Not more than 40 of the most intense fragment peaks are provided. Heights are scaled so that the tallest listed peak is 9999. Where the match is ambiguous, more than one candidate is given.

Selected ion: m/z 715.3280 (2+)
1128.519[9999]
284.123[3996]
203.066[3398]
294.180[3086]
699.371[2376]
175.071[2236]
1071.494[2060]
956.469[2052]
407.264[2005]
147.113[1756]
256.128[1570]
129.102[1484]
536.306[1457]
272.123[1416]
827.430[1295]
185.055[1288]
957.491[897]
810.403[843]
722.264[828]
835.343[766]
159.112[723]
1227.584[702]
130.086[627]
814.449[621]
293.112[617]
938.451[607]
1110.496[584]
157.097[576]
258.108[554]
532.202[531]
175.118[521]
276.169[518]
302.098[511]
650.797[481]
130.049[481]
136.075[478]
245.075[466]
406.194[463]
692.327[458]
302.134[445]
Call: DSVGDEQYEIFK
Probability: 99%
Modified residues: none
Bonds covered: 10 of 11
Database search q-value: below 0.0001
Source protein: Lysine--tRNA ligase (lysS, A0ABN3ZEX4)
Order not shown by the fragments: D1-S2
Peak assignments:
y1	147.11
y2	294.18
y3	407.26
y4	536.31
y5	699.37
y6	827.43
y7	956.47
y8	1071.49
y9	1128.52
y10	1227.58
b2	203.07
b3	302.13
y1-H2O	129.10
y1-NH3	130.09
y2-H2O	276.17
y6-NH3	810.40
y7-H2O	938.45
b2-H2O	185.06
b3-H2O	284.12
a2	175.07
int. VG	157.10
int. DE	245.08
int. EQ	258.11
int. VGD	272.12
int. YE	293.11
int. GDE	302.10
int. YEI	406.19
immonium Y	136.08

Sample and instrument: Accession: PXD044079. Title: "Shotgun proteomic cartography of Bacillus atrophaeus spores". The analysed material came from Bacillus atrophaeus ATCC 9372. Recorded for this sample: strain: ATCC 9372; material: spores; extract: SDS-PAGE single band, trypsin digest. The protease here was trypsin. Mass spectrometer: Q Exactive HF.